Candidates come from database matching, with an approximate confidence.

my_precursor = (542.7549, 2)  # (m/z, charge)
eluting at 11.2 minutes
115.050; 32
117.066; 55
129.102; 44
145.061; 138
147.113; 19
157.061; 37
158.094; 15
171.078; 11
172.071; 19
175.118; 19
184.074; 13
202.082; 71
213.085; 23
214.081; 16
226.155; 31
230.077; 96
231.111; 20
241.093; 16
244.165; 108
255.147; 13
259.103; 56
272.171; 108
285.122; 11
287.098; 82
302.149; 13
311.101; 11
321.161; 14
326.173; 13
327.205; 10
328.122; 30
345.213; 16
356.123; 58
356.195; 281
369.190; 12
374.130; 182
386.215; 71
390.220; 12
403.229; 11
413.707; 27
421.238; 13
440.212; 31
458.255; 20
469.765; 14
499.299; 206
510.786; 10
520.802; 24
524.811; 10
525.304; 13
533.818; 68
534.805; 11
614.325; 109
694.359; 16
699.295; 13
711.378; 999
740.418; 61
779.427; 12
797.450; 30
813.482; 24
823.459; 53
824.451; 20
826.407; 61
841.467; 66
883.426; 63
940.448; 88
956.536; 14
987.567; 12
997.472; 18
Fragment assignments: 175.12 -> y1 +R | 272.17 -> y2 +P | 386.22 -> y3 +N | 499.30 -> y4 +L | 614.33 -> y5 +D | 711.38 -> y6 +P | 356.20 -> y6^2+ | 826.41 -> y7 +D | 413.71 -> y7^2+ | 883.43 -> y8 +G | 940.45 -> y9 +G | 997.47 -> y10 +G | 145.06 -> b2 +SG | 202.08 -> b3 +G | 259.10 -> b4 +G | 374.13 -> b5 +D | 699.30 -> b8 +PDL | 158.09 -> y1-17 | 255.15 -> y2-17 | 369.19 -> y3-17 | 184.07 -> b3-18 | 241.09 -> b4-18 | 356.12 -> b5-18 | 117.07 -> a2 | 231.11 -> a4 | 115.05 -> internal GG | 172.07 -> internal GGG | 213.09 -> internal DP | 230.08 -> internal GGD | 287.10 -> internal GGGD | 326.17 -> internal PDL | 440.21 -> internal PDLN
Possible peptides:
  SGGGDPDLNPR | very high, 99%
Modified residues: none | Formula: C43H69N15O18 | Precursor mass error: +0.7 ppm | Share of listed intensity explained: 77% | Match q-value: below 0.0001 | Protein's organism: Akkermansia muciniphila | Measured neutral mass: 1083.495 Da

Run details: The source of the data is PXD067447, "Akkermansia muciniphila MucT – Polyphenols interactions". The sample was prepared from Akkermansia muciniphila ATCC BAA-835. The sample: strain: MucT (ATCC BAA-835); material: cells; medium: basal medium; treatment: vehicle control; time: 21 h. For digestion, trypsin was used. MS2 spectra: HCD, acquired on Orbitrap Exploris 480.